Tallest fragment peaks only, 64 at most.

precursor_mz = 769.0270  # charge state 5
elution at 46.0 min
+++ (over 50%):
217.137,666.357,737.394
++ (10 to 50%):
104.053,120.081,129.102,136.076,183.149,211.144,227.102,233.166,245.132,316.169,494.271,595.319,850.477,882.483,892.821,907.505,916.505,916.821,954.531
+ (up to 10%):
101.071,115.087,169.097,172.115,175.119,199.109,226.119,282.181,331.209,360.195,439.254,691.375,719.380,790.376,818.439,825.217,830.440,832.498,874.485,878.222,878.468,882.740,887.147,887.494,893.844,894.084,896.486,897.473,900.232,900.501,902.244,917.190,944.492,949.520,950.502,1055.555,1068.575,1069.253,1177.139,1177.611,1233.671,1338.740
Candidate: MIAPIIDQLSTELAGKIKVGKVDVDANNGLAATYGVR
Posterior probability: 90%
Also possible: none close
Theoretical neutral mass: 3840.0819 Da
Intensity explained: 58%
Observed mass: 3840.099 Da
Residues whose order the peaks leave open: M1-I2, P4-Q8, S10-N28, G35-V36
Fragment matches: 737.394 (y7), 217.137 (a2), 666.357 (y6), 245.132 (b2), 595.319 (y5), 316.169 (b3), 494.271 (y4), 104.053 (M immonium), 183.149 (PI-CO internal), 850.477 (y8), 211.144 (PI internal), 882.483 (b8), 907.505 (y9), 136.076 (Y immonium), 169.097 (AP internal), 282.181 (IAP internal), 331.209 (y3), 175.119 (y1), 360.195 (y7-H2O 2+), 949.520 (y28 3+), 101.071 (Q immonium), 719.380 (y7-H2O), 439.254 (PIID internal)

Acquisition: The specimen is from Akkermansia muciniphila ATCC BAA-835. The enzyme used for digestion was trypsin. Acquired on Orbitrap Exploris 480 with HCD.